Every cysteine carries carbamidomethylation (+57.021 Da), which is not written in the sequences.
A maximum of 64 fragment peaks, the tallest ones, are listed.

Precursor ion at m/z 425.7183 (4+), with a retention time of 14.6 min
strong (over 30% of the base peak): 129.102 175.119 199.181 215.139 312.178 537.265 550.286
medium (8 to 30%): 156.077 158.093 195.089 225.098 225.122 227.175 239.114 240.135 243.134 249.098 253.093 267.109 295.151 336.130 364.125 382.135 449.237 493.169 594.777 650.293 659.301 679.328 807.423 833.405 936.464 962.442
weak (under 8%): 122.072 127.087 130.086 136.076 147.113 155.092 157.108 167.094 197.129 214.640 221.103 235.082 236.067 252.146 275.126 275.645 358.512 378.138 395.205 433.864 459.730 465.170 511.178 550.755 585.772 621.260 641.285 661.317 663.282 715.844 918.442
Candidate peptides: no confident match

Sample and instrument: Proteins were digested with trypsin. Acquired with HCD fragmentation.